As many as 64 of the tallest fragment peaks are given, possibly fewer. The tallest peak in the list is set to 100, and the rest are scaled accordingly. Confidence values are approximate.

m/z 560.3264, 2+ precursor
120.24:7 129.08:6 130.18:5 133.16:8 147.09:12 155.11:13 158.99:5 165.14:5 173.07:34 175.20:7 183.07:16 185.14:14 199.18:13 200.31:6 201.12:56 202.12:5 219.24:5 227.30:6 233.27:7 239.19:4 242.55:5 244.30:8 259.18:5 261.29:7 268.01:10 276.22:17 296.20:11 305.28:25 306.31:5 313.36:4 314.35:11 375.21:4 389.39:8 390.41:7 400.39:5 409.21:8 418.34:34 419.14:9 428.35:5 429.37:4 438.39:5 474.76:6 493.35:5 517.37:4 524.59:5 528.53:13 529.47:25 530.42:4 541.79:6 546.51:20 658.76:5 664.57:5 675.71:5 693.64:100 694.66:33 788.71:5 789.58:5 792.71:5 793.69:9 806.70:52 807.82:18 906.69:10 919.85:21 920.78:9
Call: EALLFQLGTK
P(correct): 0.99
Mods: none; Elemental formula: C52H86N12O15; Calculated monoisotopic mass: 1118.6336 Da; Precursor error: +4.2 ppm; Explained intensity: 64%; From protein: Transmembrane ascorbate-dependent reductase CYB561 (CYB561, Q95245); Taxon: Sus scrofa
Assignments: 120.24 imm F, 147.09 y1, 173.07 a2, 183.07 b2-H2O, 201.12 b2, 296.20 b3-H2O, 305.28 y3, 314.35 b3, 400.39 y4-H2O, 418.34 y4, 528.53 y5-H2O, 529.47 y5-NH3, 530.42 y5-NH3 iso1, 546.51 y5, 693.64 y6, 694.66 y6 iso1, 788.71 y7-H2O, 789.58 y7-NH3, 806.70 y7, 807.82 y7 iso1, 919.85 y8, 920.78 y8 iso1

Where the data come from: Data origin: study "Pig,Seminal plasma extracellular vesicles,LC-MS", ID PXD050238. Sample source (organism): Sus scrofa domesticus. Recorded for this sample: strain: Yorkshire; material: seminal plasma extracellular vesicles; extract: ultracentrifugation-isolated vesicles, urea lysis, FASP trypsin digest. Digestion enzyme: trypsin. Fragmentation was carried out by HCD, with Orbitrap Fusion as the instrument. Fragments were measured at unit resolution, so match them within 0.5 m/z.